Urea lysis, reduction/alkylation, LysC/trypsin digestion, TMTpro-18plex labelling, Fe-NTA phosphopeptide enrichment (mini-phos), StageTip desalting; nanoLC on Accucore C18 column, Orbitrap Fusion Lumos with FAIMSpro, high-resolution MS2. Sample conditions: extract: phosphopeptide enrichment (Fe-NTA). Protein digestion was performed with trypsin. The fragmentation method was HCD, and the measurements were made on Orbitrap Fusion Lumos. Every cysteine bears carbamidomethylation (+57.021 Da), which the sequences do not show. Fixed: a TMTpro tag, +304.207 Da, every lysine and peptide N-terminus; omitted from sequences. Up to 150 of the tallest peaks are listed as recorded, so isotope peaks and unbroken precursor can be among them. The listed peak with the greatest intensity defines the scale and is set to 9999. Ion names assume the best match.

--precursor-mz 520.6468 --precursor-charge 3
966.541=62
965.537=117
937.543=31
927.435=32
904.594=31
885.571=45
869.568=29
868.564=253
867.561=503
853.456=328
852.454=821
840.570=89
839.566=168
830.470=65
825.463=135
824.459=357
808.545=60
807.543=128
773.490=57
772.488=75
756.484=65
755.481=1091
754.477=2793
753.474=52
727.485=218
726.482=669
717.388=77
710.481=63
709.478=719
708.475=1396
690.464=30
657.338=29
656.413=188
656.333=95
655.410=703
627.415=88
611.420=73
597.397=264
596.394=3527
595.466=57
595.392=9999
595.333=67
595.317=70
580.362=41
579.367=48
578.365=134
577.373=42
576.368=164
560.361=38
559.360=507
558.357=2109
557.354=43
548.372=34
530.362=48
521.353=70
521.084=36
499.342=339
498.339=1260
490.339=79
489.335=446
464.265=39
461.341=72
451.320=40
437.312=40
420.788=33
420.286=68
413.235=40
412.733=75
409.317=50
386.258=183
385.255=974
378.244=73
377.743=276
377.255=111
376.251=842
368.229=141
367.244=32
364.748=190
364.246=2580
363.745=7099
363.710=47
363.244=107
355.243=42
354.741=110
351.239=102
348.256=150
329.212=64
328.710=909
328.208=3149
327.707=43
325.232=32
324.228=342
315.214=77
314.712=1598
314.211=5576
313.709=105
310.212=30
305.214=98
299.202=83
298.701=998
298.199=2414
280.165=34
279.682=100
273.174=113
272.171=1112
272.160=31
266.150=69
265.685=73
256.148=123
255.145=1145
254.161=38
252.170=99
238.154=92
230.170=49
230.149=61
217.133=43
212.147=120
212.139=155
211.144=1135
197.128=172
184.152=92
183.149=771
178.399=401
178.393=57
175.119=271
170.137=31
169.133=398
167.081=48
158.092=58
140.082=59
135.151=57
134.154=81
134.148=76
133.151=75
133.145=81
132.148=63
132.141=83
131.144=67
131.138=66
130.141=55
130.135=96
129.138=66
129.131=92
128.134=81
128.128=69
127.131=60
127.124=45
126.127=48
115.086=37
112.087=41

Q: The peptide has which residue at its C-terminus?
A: R, that is, arginine.

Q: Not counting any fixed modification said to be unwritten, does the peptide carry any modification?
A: Yes. The peptide carries the following: phosphorylation on S3.

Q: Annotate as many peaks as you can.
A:
- y1 +R, 175.12
- y2 +P, 272.17
- y3 +I, 385.26
- y4 +L, 498.34
- y5 +P, 595.39
- y5(2+), 298.20
- y6 +I, 708.48
- y6(2+), 354.74
- y7 +V, 807.54
- y8 +P, 904.59
- b1 +A, 376.25
- b2 +L, 489.34
- b3 +S[Phospho], 656.33
- b5 +PV, 852.45
- b6 +I, 965.54
- y1-NH3, 158.09
- y2-H2O, 254.16
- y2-NH3, 255.15
- y3-H2O, 367.24
- y3-NH3, 368.23
- y5-NH3, 578.37
- b3-H3PO4, 558.36
- b4-H3PO4, 655.41
- b5-H3PO4, 754.48
- b6-H3PO4, 867.56
- a1, 348.26
- a2, 461.34
- a5, 824.46
- a6, 937.54
- internal PV-CO, 169.13
- internal IP-CO, 183.15
- internal PV, 197.13
- internal IP, 211.14
- internal PVI, 310.21
- internal IPL, 324.23
- internal IPLI, 437.31
- immonium R-NH3, 112.09
- whole tag, 305.21
- tag reporter, 126.13
- tag reporter, 127.12
- tag reporter, 127.13
- tag reporter, 128.13
- tag reporter, 128.13
- tag reporter, 129.13
- tag reporter, 129.14
- tag reporter, 130.14
- tag reporter, 130.14
- tag reporter, 131.14
- tag reporter, 131.14
- tag reporter, 132.14
- tag reporter, 132.15
- tag reporter, 133.15
- tag reporter, 133.15
- tag reporter, 134.15
- tag reporter, 134.15
- tag reporter, 135.15
- internal PV-CO+i, 170.14
- internal IP-CO+i, 184.15
- internal IP+i, 212.15
- y2-NH3+i, 256.15
- y2+i, 273.17
- y5(2+)+i, 298.70
- y5(2+)+2i, 299.20
- internal IPL+i, 325.23
- y6(2+)+i, 355.24
- b1+i, 377.26
- y3+i, 386.26
- b2+i, 490.34
- y4+i, 499.34
- b3-H3PO4+i, 559.36
- b3-H3PO4+2i, 560.36
- y5-NH3+i, 579.37
- y5+i, 596.39
- y5+2i, 597.40
- b4-H3PO4+i, 656.41
- b3+i, 657.34
- y6+i, 709.48
- y6+2i, 710.48
- b5-H3PO4+i, 755.48
- b5-H3PO4+2i, 756.48
- y7+i, 808.55
- a5+i, 825.46
- b5+i, 853.46
- b6-H3PO4+i, 868.56
- b6-H3PO4+2i, 869.57
- b6+i, 966.54

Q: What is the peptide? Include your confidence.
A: ALS[Phospho]PVIPLIPR, high, 99%

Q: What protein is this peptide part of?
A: Histone-lysine N-methyltransferase 2D (KMT2D, O14686), residues 4736 to 4746.

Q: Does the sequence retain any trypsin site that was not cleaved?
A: Zero.